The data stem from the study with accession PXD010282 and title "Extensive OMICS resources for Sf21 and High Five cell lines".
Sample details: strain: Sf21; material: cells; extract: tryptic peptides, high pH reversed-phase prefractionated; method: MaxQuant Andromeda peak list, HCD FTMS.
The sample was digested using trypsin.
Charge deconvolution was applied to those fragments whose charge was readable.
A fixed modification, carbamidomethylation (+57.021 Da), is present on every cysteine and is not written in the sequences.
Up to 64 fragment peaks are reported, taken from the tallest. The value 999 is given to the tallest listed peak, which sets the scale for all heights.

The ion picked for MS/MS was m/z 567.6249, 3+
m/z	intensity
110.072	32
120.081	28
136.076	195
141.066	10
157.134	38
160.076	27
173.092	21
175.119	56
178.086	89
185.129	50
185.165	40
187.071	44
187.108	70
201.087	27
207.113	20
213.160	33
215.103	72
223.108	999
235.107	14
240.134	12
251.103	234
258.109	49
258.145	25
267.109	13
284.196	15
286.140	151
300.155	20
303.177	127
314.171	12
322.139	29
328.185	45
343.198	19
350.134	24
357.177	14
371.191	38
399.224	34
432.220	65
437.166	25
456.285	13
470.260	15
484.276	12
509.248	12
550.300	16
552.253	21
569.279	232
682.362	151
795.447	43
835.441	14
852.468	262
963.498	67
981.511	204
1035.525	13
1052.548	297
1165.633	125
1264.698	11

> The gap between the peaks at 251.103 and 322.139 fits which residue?
The gap equals 71.036 and corresponds to alanine (A), which has a residue mass of 71.037.

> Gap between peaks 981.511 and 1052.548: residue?
The interval measures 71.037 and matches alanine (A), residue mass 71.037.

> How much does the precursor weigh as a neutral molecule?
(m/z − 1.00728) × 3 = 1699.853 Da.

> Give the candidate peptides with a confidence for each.
SYADVLAEGLIHEQR (99%)

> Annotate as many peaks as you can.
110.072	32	imm. H
120.081	28	?
136.076	195	imm. Y
141.066	10	?
157.134	38	internal LA-CO
160.076	27	?
173.092	21	internal AE-CO
175.119	56	y1
178.086	89	?
185.129	50	internal LA
185.165	40	internal VL-CO
187.071	44	internal AD
187.108	70	internal DV-CO
201.087	27	internal AE
207.113	20	internal YA-CO
213.160	33	internal VL
215.103	72	internal DV
223.108	999	a2
235.107	14	internal YA
240.134	12	?
251.103	234	b2
258.109	49	internal EQ
258.145	25	?
267.109	13	internal HE
284.196	15	internal VLA
286.140	151	internal ADV
300.155	20	internal EGL
303.177	127	y2
314.171	12	internal LAE
322.139	29	b3
328.185	45	internal DVL
343.198	19	?
350.134	24	internal YAD
357.177	14	?
371.191	38	internal LAEG
399.224	34	internal ADVL
432.220	65	y3
437.166	25	b4
456.285	13	?
470.260	15	?
484.276	12	?
509.248	12	?
550.300	16	?
552.253	21	y4-NH3
569.279	232	y4
682.362	151	y5
795.447	43	y6
835.441	14	y7-NH3
852.468	262	y7
963.498	67	y8-H2O
981.511	204	y8
1035.525	13	y9-NH3
1052.548	297	y9
1165.633	125	y10
1264.698	11	y11

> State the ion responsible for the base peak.
Identity of m/z 223.108: a2 - the first 2 residues (SY), charge 1+, minus CO.

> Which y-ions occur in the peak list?
y1, y2, y3, y4, y5, y6, y7, y8, y9, y10 and y11.

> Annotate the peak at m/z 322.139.
The m/z 322.139 peak is b3, meaning the first 3 residues (SYA), charge 1+.

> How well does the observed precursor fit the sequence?
Referenced to the computed m/z of 567.6249, the error is 0.0 ppm.